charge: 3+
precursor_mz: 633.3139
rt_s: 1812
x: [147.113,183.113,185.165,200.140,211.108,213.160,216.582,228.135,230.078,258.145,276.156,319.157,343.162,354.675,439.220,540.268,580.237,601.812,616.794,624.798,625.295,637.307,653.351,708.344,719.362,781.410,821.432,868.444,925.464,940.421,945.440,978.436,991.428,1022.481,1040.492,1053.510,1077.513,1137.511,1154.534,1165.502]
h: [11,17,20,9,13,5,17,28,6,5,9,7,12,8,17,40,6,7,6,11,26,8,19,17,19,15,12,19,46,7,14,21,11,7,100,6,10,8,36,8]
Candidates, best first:
1) GHVTNQALVGSDPTGTSEK | probable, 90%
Mods: none
Calculated mass: 1896.9177 Da
Precursor error: +1.1 ppm
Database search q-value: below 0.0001
From protein: Interferon induced protein 44 (IFI44, A0A3Q1M1V5)
Location: 207-225
Organism: Bos taurus
Observed mass: 1896.920 Da
Residues whose order the peaks leave open: G1-Q6, G10-D12, P13-S17
Matched peaks:
y1: 147.113
y2-H2O: 258.145
y2: 276.156
b6++: 319.157
b7++: 354.675
b6: 637.307
b7: 708.344
y7: 719.362
b8: 821.432
y10: 978.436
y11: 1077.513
Probably co-isolated: LNDGSQITYEK [z=2] - b2 228.135, b3 343.162, y3 439.220, y4 540.268, y5 653.351, y6 781.410, y7 868.444, y8 925.464, y9 1040.492, y10 1154.534

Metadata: The sample under study is from Bos taurus. Sample details: material: hypothalamic arcuate nucleus. Enzyme used for proteolysis: trypsin. Fragmentation: HCD; instrument: Q Exactive HF.